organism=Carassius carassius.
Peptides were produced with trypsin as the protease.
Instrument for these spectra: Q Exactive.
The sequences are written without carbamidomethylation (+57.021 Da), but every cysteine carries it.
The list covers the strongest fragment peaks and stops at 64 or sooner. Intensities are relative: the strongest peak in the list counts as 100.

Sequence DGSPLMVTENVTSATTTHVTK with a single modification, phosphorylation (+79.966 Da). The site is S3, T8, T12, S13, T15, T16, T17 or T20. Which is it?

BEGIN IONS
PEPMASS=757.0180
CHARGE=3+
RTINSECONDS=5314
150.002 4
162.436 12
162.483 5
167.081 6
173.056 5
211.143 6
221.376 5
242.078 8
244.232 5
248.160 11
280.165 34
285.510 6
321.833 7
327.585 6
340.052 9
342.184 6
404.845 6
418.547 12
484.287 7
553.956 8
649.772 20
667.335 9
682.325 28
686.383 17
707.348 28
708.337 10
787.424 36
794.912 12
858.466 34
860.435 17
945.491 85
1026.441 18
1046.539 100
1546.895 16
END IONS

b3 at 340.052, y15²⁺ at 794.912 and y16²⁺ at 860.435 can be explained by S3 but not by T8. The observation of y15²⁺ at 794.912, y16²⁺ at 860.435 and y10 at 1046.539 is consistent with S3 and inconsistent with T12. The ions y16²⁺ at 860.435, y9 at 945.491 and y10 at 1046.539 fit S3 and not S13. S3 carries the modification: DGS[Phospho]PLMVTENVTSATTTHVTK.

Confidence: near certain, 99%
Fragment matches: 173.056 b2, 211.143 internal PL, 242.078 b3-H3PO4, 248.160 y2, 340.052 b3, 342.184 internal PLM, 484.287 y4, 682.325 b7-H3PO4, 686.383 y6, 787.424 y7, 794.912 y15²⁺, 858.466 y8, 860.435 y16²⁺, 945.491 y9, 1026.441 b10-H3PO4, 1046.539 y10